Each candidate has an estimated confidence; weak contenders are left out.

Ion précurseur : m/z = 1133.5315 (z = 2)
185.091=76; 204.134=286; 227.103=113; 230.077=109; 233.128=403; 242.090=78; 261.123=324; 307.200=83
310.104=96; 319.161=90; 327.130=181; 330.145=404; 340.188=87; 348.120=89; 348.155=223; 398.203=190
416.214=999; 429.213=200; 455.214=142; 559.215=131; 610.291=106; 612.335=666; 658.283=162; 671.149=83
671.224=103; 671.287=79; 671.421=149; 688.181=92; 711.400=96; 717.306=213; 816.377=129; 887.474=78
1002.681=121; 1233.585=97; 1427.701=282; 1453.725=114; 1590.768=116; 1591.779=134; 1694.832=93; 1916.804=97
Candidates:
- NDPYSVYPELDFDVPVPDGK, probability 90%
Precursor mass error: +0.3 ppm
Share of listed intensity explained: 76%
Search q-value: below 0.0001
Source protein: NADH-quinone oxidoreductase subunit D (nuoD, Q8KEC0)
Species: Chlorobaculum tepidum
Precursor neutral mass: 2265.048 Da
Order not fixed by the main ion series: N1-D2, Y4-V6, P8-D13, P15-V16, G19-K20
Ion assignments:
204.134: y2
227.103: PE internal
230.077: b2
233.128: PY-CO internal
261.123: PY internal
310.104: b3-NH3
319.161: y3
327.130: b3
330.145: PYS-H2O internal
340.188: PEL internal
348.155: PYS internal
398.203: y4-H2O
416.214: y4
455.214: PELD internal
559.215: b5-H2O
610.291: PYSVY internal
612.335: y6
658.283: b6-H2O
711.400: y7
717.306: PELDFD internal
1427.701: y13
1590.768: y14
1591.779: y14 13C

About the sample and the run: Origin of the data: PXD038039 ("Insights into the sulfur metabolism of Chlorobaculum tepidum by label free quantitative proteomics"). Species sampled: Chlorobaculum tepidum TLS. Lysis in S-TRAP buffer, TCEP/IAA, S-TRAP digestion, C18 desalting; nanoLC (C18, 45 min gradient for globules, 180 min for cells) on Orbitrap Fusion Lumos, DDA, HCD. Experimental condition: material: whole cell lysate; time: 40 hours post incubation. Enzyme used for proteolysis: trypsin. Fragmentation mode: HCD.